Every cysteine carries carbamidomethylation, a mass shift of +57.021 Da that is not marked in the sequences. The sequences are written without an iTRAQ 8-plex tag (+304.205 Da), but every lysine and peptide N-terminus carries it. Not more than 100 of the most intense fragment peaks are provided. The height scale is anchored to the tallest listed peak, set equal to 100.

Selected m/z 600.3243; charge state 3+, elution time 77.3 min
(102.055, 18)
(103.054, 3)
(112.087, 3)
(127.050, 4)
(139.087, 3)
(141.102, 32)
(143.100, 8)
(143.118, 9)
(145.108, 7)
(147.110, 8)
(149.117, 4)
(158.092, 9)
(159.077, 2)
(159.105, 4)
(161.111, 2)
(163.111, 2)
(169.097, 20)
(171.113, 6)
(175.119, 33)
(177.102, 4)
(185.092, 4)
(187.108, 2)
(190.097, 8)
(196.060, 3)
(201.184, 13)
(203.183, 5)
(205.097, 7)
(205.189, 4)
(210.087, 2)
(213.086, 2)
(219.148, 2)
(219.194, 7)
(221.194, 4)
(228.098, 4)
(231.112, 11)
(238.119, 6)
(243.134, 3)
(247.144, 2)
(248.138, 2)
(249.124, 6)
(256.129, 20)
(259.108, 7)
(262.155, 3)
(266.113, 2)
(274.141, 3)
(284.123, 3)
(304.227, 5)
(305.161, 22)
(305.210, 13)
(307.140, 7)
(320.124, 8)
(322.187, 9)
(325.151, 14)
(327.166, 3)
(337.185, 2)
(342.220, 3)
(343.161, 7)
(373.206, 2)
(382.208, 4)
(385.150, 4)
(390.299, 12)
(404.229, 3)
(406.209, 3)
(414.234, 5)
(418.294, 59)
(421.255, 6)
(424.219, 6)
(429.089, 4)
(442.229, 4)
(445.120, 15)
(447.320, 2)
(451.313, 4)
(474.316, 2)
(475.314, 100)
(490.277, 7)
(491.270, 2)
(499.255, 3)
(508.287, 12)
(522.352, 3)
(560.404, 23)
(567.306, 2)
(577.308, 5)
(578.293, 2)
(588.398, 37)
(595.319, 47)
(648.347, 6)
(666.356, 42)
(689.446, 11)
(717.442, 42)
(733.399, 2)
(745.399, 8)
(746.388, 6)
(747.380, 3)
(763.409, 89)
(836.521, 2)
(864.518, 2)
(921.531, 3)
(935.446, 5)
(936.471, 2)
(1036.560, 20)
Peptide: LGLEFGDPASSVFR, 99%
Bonds covered: 13 of 13
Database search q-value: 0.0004
Protein: 2',5'-phosphodiesterase 12 (Pde12, Q6AXQ5)
Precursor neutral mass: 1797.951 Da
Peak assignments: 175.119 [y1 +R], 322.187 [y2 +F], 421.255 [y3 +V], 508.287 [y4 +S], 595.319 [y5 +S], 666.356 [y6 +A], 763.409 [y7 +P], 382.208 [y7(2+)], 442.229 [y12(3+)], 418.294 [b1 +L], 475.314 [b2 +G], 588.398 [b3 +L], 717.442 [b4 +E], 864.518 [b5 +F], 921.531 [b6 +G], 1036.560 [b7 +D], 158.092 [y1-NH3], 305.161 [y2-NH3], 404.229 [y3-NH3], 490.277 [y4-H2O], 577.308 [y5-H2O], 578.293 [y5-NH3], 648.347 [y6-H2O], 745.399 [y7-H2O], 746.388 [y7-NH3], 373.206 [y7-H2O(2+)], 390.299 [a1], 447.320 [a2], 560.404 [a3], 689.446 [a4], 836.521 [a5], 141.102 [internal-PA-CO], 143.118 [internal-GL-CO], 159.077 [internal-AS], 169.097 [internal-PA], 171.113 [internal-GL], 177.102 [internal-FG-CO], 185.092 [internal-DP-CO], 187.108 [internal-SV], 205.097 [internal-FG], 213.086 [internal-DP], 219.148 [internal-VF-CO], 238.119 [internal-PAS-H2O], 243.134 [internal-LE], 247.144 [internal-VF], 256.129 [internal-PAS], 274.141 [internal-SSV], 284.123 [internal-DPA], 320.124 [internal-FGD], 343.161 [internal-PASS], 102.055 [Imm-E], 112.087 [Imm-R-NH3], 305.210 [whole tag], 747.380 [y7-NH3 13C]

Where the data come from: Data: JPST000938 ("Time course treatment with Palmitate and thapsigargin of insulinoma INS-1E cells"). The biological material was derived from Rattus rattus. Recorded for this sample: material: INS-1E insulinoma cells; strain: INS-1E. The digestion used trypsin. Mass spectrometer: LTQ Orbitrap Velos. Fragmentation method: HCD.